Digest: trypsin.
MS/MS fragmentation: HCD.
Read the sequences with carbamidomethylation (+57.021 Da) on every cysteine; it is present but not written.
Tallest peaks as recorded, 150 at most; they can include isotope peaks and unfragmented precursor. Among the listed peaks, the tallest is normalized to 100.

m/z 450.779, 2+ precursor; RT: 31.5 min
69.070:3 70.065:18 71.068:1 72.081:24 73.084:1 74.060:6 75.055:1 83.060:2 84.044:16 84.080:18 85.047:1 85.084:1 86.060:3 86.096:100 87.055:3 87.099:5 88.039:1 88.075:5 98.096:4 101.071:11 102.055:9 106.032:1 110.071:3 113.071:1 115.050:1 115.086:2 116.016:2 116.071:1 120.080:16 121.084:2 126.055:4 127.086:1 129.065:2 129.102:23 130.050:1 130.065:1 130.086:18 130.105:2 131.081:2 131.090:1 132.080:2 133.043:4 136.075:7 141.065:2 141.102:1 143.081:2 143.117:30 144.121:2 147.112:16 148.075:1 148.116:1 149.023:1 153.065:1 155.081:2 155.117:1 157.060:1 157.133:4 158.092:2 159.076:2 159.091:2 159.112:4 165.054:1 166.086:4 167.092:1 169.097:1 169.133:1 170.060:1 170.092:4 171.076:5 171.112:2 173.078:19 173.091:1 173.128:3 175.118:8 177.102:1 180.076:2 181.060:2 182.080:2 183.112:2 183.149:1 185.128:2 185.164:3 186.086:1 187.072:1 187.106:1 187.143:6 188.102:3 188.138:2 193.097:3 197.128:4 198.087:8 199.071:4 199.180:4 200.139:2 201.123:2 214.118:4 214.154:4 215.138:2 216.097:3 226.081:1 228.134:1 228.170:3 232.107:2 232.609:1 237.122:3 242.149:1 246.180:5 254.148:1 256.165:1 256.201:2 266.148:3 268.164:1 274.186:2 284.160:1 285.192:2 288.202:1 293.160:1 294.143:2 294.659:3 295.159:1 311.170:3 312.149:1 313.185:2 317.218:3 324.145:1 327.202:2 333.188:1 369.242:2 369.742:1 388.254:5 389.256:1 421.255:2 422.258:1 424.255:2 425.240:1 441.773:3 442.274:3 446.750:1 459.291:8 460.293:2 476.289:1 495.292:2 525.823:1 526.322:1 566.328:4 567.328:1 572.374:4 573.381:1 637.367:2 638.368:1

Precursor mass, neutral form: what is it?
899.543 Da, found by subtracting 1.00728 from the m/z and multiplying the difference by 2.

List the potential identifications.
QSILAAAVK
Est. probability: 99%
Alternatives: -

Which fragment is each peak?
* 72.08 = imm V
* 73.08 = imm V 13C
* 84.04 = imm Q-NH3
* 84.08 = imm K-NH3
* 85.05 = imm Q-NH3 13C
* 85.08 = imm K-NH3 13C
* 86.10 = imm L/I
* 87.10 = imm L/I 13C
* 101.07 = a1
* 129.10 = y1-H2O
* 130.09 = y1-NH3
* 131.09 = y1-NH3 13C
* 147.11 = y1
* 148.12 = y1 13C
* 188.10 = a2
* 198.09 = b2-H2O
* 199.07 = b2-NH3
* 214.12 = int AAA
* 216.10 = b2
* 228.17 = y2-H2O
* 242.15 = int AAV
* 246.18 = y2
* 256.17 = int LAA
* 311.17 = b3-H2O
* 313.19 = int AAAV
* 317.22 = y3
* 327.20 = int LAAA
* 388.25 = y4
* 389.26 = y4 13C
* 424.26 = b4-H2O
* 425.24 = b4-NH3
* 441.77 = parent-H2O(2+)
* 442.27 = parent-H2O(2+) 13C
* 459.29 = y5
* 460.29 = y5 13C
* 495.29 = b5-H2O
* 566.33 = b6-H2O
* 567.33 = b6-H2O 13C
* 572.37 = y6
* 573.38 = y6 13C
* 637.37 = b7-H2O
* 638.37 = b7-H2O 13C